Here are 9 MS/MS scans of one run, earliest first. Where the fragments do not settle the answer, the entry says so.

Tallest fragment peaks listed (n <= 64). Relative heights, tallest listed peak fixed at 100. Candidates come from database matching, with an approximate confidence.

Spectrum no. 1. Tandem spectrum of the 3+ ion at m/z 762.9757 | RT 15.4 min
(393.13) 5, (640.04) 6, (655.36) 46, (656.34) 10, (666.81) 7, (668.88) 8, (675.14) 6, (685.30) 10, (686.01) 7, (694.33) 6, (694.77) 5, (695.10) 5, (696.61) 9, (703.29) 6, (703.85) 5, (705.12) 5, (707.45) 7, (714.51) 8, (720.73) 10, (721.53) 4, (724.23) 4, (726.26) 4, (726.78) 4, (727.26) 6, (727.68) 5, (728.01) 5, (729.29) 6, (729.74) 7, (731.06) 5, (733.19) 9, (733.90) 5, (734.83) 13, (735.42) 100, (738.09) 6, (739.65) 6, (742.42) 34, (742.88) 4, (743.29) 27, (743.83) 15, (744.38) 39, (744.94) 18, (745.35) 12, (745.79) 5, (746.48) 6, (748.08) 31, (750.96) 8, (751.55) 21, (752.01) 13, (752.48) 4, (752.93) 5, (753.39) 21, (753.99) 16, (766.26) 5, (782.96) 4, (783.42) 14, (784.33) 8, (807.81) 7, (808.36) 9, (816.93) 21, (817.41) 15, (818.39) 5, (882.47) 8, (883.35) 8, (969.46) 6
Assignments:
655.36	y5+
783.42	y6+ +Q
882.47	y7+ +V
969.46	y8+ +S
393.13	b4+
816.93	b16++
743.83	b15-H2O++
656.34	y5+ M+1
784.33	y6+ M+1
Likeliest peptide: YGGDSDHPSDGETSVQPM[Dioxidation]M[Oxidation]TK, less likely, 35%; something else, more likely than not, 65%

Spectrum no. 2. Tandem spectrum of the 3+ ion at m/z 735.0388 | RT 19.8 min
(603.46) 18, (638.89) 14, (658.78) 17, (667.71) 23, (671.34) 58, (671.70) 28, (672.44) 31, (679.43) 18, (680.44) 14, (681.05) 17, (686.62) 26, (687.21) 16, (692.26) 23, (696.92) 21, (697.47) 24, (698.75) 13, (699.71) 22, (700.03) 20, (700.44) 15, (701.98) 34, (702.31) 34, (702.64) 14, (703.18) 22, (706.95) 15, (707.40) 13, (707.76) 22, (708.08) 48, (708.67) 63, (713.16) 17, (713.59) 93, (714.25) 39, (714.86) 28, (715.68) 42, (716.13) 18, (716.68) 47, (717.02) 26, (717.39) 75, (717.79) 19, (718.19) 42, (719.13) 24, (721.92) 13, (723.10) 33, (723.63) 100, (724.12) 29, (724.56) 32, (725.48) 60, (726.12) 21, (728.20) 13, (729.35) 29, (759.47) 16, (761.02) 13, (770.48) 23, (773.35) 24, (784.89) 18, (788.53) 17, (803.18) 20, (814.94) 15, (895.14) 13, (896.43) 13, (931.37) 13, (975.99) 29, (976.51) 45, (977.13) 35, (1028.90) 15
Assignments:
671.34	y6+
770.48	y7+ +V
729.35	b7+
717.02	b13++
814.94	b15++ +VP
Likeliest peptide: NHGM[Oxidation]GDTSIKFEVVPGKNQK isolated at M+1, less likely, 35%; something else, more likely than not, 65%

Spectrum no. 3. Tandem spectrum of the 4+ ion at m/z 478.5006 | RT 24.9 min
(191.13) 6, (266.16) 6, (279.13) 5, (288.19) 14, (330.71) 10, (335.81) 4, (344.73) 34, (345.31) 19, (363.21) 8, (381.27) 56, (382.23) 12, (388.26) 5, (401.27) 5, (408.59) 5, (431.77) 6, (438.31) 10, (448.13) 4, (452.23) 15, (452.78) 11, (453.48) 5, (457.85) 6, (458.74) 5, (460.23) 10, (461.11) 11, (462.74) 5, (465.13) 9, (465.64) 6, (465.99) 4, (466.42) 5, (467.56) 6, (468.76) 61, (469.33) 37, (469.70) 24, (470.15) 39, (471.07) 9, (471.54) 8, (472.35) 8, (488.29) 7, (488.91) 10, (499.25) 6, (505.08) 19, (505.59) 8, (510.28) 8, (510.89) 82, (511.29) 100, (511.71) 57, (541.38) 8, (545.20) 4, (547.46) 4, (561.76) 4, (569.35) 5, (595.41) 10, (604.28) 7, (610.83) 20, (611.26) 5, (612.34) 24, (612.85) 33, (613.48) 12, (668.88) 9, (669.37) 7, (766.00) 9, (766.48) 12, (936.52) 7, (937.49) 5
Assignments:
438.31	y3+ +YKK
936.52	y7+
468.76	y7++
766.00	y13++
511.29	y13+++
266.16	b2+ +KH
381.27	b3+ +D
191.13	b3++
388.26	b7++
431.77	b8++ +S
488.29	b9++ +I
363.21	b3-H2O+
460.23	b4-H2O+
344.73	b6++ or y5++
612.34	y10++ or b11++
668.88	y11++ or b12++
382.23	b3+ M+1
937.49	y7+ M+1
Likeliest peptide: KHDPPLSSIPC[Trioxidation]LHYKK, more likely than not, 80%; something else, less likely, 20%

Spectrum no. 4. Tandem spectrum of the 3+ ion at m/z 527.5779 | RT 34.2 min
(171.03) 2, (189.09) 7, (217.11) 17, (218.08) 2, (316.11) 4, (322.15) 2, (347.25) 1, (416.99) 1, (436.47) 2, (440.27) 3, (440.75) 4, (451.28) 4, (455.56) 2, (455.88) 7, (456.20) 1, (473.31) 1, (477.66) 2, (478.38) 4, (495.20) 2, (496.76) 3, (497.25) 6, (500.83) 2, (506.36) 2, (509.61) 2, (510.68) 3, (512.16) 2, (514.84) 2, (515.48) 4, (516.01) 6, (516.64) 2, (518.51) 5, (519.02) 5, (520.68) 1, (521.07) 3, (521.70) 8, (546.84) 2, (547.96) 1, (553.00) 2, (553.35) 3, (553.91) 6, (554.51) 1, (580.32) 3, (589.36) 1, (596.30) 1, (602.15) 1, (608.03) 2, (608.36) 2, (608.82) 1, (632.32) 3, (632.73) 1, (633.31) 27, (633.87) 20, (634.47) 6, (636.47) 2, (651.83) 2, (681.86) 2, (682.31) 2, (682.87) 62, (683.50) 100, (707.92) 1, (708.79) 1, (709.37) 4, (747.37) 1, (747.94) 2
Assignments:
440.27	y6++
496.76	y7++ +L
553.35	y8++ +I
633.31	y9++ +C[Carbamidomethyl]
682.87	y10++ +V
217.11	b2+ +SE
316.11	b3+ +V
189.09	a2+
Likeliest peptide: SEVC[Carbamidomethyl]ILHEYM[Oxidation]QR, about even, 45%; SEVC[Carbamidomethyl]ILH[Oxidation]EYMQR, less likely, 30%; something else, less likely, 25%

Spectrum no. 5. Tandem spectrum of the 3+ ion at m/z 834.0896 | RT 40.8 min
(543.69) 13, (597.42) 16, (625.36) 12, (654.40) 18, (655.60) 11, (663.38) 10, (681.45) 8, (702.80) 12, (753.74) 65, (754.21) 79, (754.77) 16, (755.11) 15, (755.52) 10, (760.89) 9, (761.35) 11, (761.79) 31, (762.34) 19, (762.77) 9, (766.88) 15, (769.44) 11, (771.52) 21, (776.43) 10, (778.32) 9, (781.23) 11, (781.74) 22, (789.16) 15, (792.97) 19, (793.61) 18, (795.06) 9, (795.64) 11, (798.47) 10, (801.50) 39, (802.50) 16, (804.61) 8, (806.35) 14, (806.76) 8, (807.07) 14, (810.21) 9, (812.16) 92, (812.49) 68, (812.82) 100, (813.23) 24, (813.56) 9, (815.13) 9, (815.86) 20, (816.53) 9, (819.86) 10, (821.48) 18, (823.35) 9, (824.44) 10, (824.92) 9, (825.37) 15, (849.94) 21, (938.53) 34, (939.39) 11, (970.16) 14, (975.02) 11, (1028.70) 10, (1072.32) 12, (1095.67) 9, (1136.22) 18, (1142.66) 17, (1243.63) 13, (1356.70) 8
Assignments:
597.42	y5+
654.40	y6+ +G
801.50	y7+ +F
1028.70	y9+ +NL
1142.66	y10+ +N
1072.32	y19++
1136.22	y20++ +Q
625.36	b5-H2O+
823.35	b7-H2O+
824.44	b7-NH3+
938.53	b8-H2O+
802.50	y7+ M+1
939.39	b8-H2O+ M+1
Likeliest peptide: QTQQ[Deamidated]RPTDMSALNNLFGPQKPK, less likely, 20%; QTQ[Deamidated]QRPTDMSALNNLFGPQKPK, less likely, 10%; something else, more likely than not, 70%

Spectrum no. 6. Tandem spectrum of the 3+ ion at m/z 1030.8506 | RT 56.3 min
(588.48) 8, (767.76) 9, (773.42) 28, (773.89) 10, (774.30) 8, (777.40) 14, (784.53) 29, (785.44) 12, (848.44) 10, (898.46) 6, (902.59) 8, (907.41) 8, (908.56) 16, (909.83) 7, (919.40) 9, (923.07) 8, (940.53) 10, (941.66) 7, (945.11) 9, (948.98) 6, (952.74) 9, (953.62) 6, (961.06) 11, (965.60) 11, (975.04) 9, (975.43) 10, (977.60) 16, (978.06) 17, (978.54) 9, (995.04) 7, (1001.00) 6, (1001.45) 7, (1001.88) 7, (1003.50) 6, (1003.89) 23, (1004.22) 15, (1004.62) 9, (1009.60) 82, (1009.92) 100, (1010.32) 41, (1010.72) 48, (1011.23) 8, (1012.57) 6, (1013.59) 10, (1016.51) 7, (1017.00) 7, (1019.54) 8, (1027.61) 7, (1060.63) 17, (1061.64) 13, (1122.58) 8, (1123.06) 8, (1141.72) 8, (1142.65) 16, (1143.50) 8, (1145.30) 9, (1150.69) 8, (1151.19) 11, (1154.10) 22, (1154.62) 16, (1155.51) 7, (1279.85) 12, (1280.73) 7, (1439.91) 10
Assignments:
588.48	y4+
784.53	y6+ +PV
940.53	y8+ +GV
1027.61	y9+ +S
1142.65	y10+ +N[Deamidated]
1279.85	y11+ +H
848.44	b8+
1060.63	b10+ +PD
975.43	b17++
1154.10	b21++
1009.60	y9-H2O+
773.42	b14-H2O++
1145.30	b21-H2O++
785.44	y6+ M+1
941.66	y8+ M+1
1061.64	b10+ M+1
1143.50	y10+ M+1
1280.73	y11+ M+1
Likeliest peptide: GRPPTEPLPDGWIM[Oxidation]TFHN[Deamidated]SGVPVYLHR, about even, 50%; GRPPTEPLPDGWIM[Oxidation]TFHNSGVPVYLHR isolated at M+1, less likely, 10%; GRPPTEPLPDGWIMTFH[Oxidation]N[Deamidated]SGVPVYLHR, less likely, 10%; GRPPTEPLPDGW[Oxidation]IMTFHN[Deamidated]SGVPVYLHR, less likely, 5%; something else, less likely, 25%

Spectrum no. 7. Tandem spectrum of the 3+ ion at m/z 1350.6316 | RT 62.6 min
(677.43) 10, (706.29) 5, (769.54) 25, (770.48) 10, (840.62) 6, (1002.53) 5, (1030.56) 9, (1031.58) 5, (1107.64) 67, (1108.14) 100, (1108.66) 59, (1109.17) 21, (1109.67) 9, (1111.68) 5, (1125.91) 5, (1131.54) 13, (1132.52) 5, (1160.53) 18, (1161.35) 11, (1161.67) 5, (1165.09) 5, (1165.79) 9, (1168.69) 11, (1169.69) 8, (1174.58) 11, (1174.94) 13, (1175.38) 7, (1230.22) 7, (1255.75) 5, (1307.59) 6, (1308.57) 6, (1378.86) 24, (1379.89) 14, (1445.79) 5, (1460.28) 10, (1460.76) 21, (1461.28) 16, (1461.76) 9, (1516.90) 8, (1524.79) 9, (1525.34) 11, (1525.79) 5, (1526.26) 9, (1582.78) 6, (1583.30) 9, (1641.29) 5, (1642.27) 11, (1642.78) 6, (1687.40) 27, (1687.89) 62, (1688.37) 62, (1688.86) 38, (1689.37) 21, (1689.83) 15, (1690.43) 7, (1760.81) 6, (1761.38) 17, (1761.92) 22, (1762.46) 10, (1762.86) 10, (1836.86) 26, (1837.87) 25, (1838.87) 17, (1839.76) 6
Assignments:
769.54	y8+
840.62	y9+ +A
1111.68	y12+ +AEA
1168.69	y13+ +G
1378.86	y15+ +PL
1030.56	y21++
1107.64	y23++ +PG
1165.09	y24++ +D
1460.28	y30++
1524.79	y31++ +E
1687.40	y34++ +PLD
1760.81	y35++ +F
1174.58	y35+++
677.43	b6+
1002.53	b9+ +PLD
1131.54	b10+ +E
1836.86	b17+
1641.29	b32++
1461.28	b28-H2O++
770.48	y8+ M+1
1132.52	b10+ M+1
1169.69	y13+ M+1
1379.89	y15+ M+1
1837.87	b17+ M+1
Likeliest peptide: SAELEFPLDEPDSM[Dioxidation]GADPGPPDEKDPLGAEAAPGALGQVK, less likely, 35%; something else, more likely than not, 65%

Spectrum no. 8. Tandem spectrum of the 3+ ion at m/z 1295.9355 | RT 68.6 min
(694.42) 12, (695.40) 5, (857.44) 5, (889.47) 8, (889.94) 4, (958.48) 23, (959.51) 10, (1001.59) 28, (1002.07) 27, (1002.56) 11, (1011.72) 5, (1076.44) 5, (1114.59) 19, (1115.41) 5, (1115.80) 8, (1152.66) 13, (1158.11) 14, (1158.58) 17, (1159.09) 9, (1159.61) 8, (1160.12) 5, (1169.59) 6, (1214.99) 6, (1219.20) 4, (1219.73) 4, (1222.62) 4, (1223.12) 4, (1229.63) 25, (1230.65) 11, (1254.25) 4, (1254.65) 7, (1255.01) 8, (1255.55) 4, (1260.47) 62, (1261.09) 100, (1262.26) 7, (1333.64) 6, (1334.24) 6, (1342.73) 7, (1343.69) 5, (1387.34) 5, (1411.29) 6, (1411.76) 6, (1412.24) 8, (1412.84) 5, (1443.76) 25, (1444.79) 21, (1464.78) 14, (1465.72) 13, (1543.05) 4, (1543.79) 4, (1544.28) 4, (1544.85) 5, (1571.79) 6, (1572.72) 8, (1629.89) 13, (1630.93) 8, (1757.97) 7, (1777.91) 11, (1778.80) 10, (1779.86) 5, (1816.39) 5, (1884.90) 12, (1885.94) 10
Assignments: no ion series assigned
Likeliest peptide: not identified

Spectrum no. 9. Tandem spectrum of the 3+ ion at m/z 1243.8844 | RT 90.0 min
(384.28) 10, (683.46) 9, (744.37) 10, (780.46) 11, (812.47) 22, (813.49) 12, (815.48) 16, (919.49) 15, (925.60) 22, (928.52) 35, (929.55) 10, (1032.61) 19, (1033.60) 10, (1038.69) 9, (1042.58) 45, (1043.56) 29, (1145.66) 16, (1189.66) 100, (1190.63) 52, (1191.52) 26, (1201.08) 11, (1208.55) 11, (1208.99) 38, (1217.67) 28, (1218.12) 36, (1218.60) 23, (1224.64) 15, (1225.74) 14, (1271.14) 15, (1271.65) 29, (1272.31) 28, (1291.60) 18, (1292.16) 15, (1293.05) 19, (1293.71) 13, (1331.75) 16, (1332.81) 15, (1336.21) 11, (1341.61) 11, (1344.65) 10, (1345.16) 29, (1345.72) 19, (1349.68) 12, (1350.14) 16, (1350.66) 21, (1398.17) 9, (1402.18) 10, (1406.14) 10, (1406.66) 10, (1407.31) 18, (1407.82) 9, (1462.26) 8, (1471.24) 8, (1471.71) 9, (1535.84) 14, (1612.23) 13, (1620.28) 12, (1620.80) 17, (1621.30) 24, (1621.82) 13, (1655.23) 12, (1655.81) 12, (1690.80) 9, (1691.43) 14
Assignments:
919.49	y8+
1032.61	y9+ +L
1145.66	y10+ +L
1331.75	y12+ +DA
1271.14	y22++
1344.65	y23++ +F
744.37	b6+
815.48	b7+ +A
928.52	b8+ +L
1042.58	b9+ +N
1189.66	b10+ +F
1293.05	b22++
1349.68	b23++ +L
1406.14	b24++ +L
1620.28	b28++
1691.43	b29-H2O++
929.55	b8+ M+1
1033.60	y9+ M+1
1043.56	b9+ M+1
1190.63	b10+ M+1
1332.81	y12+ M+1
Likeliest peptide: DRVDEEALNFPYEDDFDNDVDALLEEGLC[Carbamidomethyl]AP[Oxidation]K, about even, 40%; something else, about even, 60%

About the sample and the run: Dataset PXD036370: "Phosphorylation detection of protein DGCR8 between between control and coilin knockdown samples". Derived from Homo sapiens. The sample: material: DGCR8 protein gel band; genotype: control; extract: in-gel tryptic digest. Digest: trypsin. Tandem mass spectra were obtained on Orbitrap Fusion by means of CID fragmentation. Fragment masses are of low resolution, good to about 0.5 m/z.